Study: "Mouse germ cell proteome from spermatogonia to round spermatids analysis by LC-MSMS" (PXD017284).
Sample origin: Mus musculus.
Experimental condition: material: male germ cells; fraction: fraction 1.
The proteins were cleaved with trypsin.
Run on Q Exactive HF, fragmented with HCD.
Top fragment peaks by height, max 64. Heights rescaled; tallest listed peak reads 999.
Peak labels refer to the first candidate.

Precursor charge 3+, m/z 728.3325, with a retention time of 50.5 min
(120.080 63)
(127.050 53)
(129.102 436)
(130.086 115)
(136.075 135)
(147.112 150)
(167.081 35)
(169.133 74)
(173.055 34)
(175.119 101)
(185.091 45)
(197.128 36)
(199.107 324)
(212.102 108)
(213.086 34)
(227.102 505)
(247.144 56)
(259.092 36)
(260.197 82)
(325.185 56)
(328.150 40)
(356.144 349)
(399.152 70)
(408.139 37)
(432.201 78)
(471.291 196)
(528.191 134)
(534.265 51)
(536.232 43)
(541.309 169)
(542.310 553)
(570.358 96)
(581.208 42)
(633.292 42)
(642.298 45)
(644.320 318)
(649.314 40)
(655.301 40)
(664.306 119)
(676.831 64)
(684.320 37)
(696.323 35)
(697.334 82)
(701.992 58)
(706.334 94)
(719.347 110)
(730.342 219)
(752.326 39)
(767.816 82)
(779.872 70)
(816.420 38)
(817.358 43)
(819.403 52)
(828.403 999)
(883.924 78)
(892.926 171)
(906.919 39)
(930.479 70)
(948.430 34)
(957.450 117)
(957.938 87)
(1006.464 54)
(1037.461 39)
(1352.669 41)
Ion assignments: {"b2": 173.055, "y1": 175.119, "internal PEE": 356.144, "b4": 399.152, "y3": 432.201, "b5": 528.191, "y10 2+": 644.320, "y12 2+": 730.342, "y13 2+": 779.872, "y14-H2O 2+": 819.403, "y14 2+": 828.403, "y15-H2O 2+": 883.924, "y15 2+": 892.926, "y16-H2O 2+": 948.430, "y16 2+": 957.450}
Possible peptides:
* GDPEEPVGDSQLGQWRPC(cam)R, probability 99%
Precursor mass error: -4.8 ppm
Explained intensity: 37%
Bonds covered: 9 of 18
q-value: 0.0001
Order not shown by the fragments: G1-D2, G8-D9, S10-R16, P17-C18